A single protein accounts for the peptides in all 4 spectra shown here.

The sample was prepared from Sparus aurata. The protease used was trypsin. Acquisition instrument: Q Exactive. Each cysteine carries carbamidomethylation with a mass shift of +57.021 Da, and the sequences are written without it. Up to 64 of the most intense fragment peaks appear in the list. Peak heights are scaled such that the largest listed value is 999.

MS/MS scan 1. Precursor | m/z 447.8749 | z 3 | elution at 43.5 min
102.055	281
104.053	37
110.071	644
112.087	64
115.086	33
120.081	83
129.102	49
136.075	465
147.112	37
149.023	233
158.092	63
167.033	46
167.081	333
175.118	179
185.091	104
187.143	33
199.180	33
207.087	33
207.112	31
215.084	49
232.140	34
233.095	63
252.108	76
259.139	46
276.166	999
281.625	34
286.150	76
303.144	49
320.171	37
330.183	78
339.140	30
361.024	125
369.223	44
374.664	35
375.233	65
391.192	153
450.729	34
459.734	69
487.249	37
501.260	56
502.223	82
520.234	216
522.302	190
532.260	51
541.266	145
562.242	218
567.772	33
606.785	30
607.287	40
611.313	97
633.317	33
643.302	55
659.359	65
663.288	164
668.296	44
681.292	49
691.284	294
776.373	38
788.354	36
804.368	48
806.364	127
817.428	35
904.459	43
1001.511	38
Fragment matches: 175.118 -> y1, 276.166 -> y2, 391.192 -> y3, 520.234 -> y4, 633.317 -> y5, 459.734 -> y7++, 541.266 -> y8++, 606.785 -> y9++, 158.092 -> y1-NH3, 259.139 -> y2-NH3, 502.223 -> y4-H2O, 252.108 -> y4-NH3++, 450.729 -> y7-H2O++, 532.260 -> y8-H2O++, 562.242 -> b4-H2O, 281.625 -> b4-H2O++, 691.284 -> b5-H2O, 804.368 -> b6-H2O, 102.055 -> a1, 233.095 -> a2, 286.150 -> int RE, 320.171 -> int YR, 104.053 -> imm. M, 112.087 -> imm. R-NH3, 136.075 -> imm. Y, 607.287 -> y9++ isotope
Putative peptide: EMYRELEDTR
Assignment confidence: 99%
Alternative assignments: none close
Probably co-isolated: HNSPSSAHFLSR [z=3] - 339.140 -> b3, 375.233 -> y3, 522.302 -> y4, 659.359 -> y5, 681.292 -> b7, 817.428 -> y7, 904.459 -> y8, 1001.511 -> y9

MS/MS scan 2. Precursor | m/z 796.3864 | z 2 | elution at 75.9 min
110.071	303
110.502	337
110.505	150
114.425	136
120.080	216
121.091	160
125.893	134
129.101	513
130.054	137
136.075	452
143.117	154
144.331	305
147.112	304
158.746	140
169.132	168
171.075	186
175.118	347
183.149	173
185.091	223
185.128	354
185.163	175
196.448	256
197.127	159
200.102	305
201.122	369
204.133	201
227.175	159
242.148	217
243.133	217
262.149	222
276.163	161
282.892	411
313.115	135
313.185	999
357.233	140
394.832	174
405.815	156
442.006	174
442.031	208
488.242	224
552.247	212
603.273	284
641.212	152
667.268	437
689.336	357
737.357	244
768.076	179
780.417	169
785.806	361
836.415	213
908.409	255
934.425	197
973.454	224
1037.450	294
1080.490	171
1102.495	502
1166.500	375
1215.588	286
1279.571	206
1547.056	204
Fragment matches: 175.118 -> y1, 276.163 -> y2, 552.247 -> y4, 667.268 -> y5, 908.409 -> y7, 1037.450 -> y8, 1166.500 -> y9, 1279.571 -> y10, 185.128 -> b2, 313.185 -> b3, 488.242 -> y4-CH4SO, 603.273 -> y5-CH4SO, 973.454 -> y8-CH4SO, 1102.495 -> y9-CH4SO
Putative peptide: IAQLEEQLDM(ox)ETR
Assignment confidence: 99%
Alternative assignments: none close

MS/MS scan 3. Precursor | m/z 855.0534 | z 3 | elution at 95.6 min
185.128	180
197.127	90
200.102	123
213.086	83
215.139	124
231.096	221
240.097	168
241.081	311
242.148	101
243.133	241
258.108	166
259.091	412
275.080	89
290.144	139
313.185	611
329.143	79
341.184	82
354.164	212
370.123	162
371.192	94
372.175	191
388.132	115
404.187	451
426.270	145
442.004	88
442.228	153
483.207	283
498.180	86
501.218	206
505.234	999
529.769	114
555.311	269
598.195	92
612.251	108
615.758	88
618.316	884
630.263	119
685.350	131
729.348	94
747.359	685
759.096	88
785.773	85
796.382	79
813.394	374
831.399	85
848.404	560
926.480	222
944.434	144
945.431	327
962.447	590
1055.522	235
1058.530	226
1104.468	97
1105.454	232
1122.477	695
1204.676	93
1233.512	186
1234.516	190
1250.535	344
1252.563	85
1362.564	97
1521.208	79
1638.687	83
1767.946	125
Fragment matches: 290.144 -> y2, 404.187 -> y3, 505.234 -> y4, 618.316 -> y5, 747.359 -> y6, 848.404 -> y7, 962.447 -> y8, 1122.477 -> y9, 1250.535 -> y10, 185.128 -> b2, 313.185 -> b3, 426.270 -> b4, 555.311 -> b5, 813.394 -> b7, 926.480 -> b8, 1055.522 -> b9, 729.348 -> y6-H2O, 944.434 -> y8-H2O, 945.431 -> y8-NH3, 1104.468 -> y9-H2O, 1105.454 -> y9-NH3, 1233.512 -> y10-NH3, 197.127 -> int LT-H2O, 200.102 -> int AQ, 213.086 -> int TE-H2O, 215.139 -> int LT, 231.096 -> int TE, 240.097 -> int EQ-H2O, 241.081 -> int EE-H2O, 242.148 -> int QL, 243.133 -> int LE, 258.108 -> int EQ, 259.091 -> int EE, 275.080 -> int CN, 354.164 -> int LEE-H2O, 370.123 -> int EEE-H2O, 371.192 -> int QLE, 372.175 -> int LEE, 388.132 -> int EEE, 442.228 -> int AQLE, 501.218 -> int LEEE, 1234.516 -> y10-NH3 isotope
Putative peptide: IAQLEEELEEEQCNTELTNDR
Assignment confidence: 99%
Alternative assignments: none close

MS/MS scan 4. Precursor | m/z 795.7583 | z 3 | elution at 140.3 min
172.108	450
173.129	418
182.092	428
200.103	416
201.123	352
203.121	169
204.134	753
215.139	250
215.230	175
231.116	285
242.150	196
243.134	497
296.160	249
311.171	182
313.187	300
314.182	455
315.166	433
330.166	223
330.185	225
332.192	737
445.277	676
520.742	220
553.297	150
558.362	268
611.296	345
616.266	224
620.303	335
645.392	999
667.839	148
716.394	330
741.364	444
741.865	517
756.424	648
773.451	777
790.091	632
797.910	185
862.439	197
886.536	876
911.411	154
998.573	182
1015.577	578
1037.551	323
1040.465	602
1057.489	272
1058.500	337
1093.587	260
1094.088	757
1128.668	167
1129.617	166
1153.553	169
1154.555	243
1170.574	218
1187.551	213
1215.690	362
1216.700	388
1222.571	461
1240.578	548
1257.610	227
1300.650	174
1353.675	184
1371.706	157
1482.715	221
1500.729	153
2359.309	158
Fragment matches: 204.134 -> y2, 332.192 -> y3, 445.277 -> y4, 558.362 -> y5, 645.392 -> y6, 773.451 -> y7, 886.536 -> y8, 1015.577 -> y9, 1128.668 -> y10, 1215.690 -> y11, 1093.587 -> y19++, 200.103 -> b2, 313.187 -> b3, 1057.489 -> b9, 1170.574 -> b10, 1257.610 -> b11, 314.182 -> y3-H2O, 315.166 -> y3-NH3, 756.424 -> y7-NH3, 182.092 -> b2-H2O, 296.160 -> b3-NH3, 1040.465 -> b9-NH3, 1153.553 -> b10-NH3, 1240.578 -> b11-NH3, 620.303 -> b11-H2O++, 1353.675 -> b12-NH3, 1482.715 -> b13-NH3, 741.364 -> b13-H2O++, 797.910 -> b14-H2O++, 172.108 -> a2, 790.091 -> precursor-NH3+++, 173.129 -> int LS-CO, 201.123 -> int LS, 215.139 -> int LE-CO, 242.150 -> int LQ, 243.134 -> int LE, 330.166 -> int LES, 741.865 -> b13-H2O++ isotope, 1058.500 -> b9 isotope, 1216.700 -> y11 isotope
Putative peptide: QALESERNELSIELQSLLQGK
Assignment confidence: 99%
Alternative assignments: none close

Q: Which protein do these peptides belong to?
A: Myosin-9 (MYH9, A0A671YF00).